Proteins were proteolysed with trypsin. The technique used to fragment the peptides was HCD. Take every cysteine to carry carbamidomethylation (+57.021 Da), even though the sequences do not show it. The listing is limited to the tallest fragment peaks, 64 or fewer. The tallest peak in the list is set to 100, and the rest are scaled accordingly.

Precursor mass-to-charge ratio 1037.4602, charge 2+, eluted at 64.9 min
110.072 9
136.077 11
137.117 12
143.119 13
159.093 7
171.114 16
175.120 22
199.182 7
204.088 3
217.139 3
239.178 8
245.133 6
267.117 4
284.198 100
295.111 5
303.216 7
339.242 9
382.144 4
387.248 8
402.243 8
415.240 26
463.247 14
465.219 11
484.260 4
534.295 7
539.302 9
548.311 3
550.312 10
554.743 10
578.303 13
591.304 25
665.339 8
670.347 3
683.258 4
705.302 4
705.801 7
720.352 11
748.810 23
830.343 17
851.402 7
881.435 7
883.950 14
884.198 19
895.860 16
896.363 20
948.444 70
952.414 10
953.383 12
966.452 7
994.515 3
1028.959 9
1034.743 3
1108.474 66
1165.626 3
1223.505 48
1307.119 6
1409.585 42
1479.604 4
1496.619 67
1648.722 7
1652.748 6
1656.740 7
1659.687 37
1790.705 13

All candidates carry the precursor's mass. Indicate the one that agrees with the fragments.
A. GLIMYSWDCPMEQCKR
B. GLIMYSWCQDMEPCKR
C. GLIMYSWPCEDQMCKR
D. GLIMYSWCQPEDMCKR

Answer: A
In terms of matched b and y ions, the counts are 24 for A, 19 for B, 20 for C and 19 for D.

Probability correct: 0.99
Peak labels: {"y1 +R": 175.120, "y2 +K": 303.216, "y3 +C": 463.247, "y4 +Q": 591.304, "y5 +E": 720.352, "y7 +PM": 948.444, "y8 +C": 1108.474, "y8²⁺": 554.743, "y10 +WD": 1409.585, "y10²⁺": 705.302, "y11 +S": 1496.619, "y11²⁺": 748.810, "y12 +Y": 1659.687, "y12²⁺": 830.343, "y13 +M": 1790.705, "y13²⁺": 895.860, "y14²⁺ +I": 952.414, "b2 +GL": 171.114, "b3 +I": 284.198, "b4 +M": 415.240, "b5 +Y": 578.303, "b6 +S": 665.339, "b7 +W": 851.402, "b8 +D": 966.452, "y11-NH3": 1479.604, "a2": 143.119, "a4": 387.248, "a5": 550.312, "precursor-NH3²⁺": 1028.959, "internal-IM-CO": 217.139, "internal-IM": 245.133, "internal-MY-CO": 267.117, "internal-MY": 295.111, "internal-MYS": 382.144, "imm(Y)": 136.077, "imm(W)": 159.093, "y13²⁺ M+1": 896.363}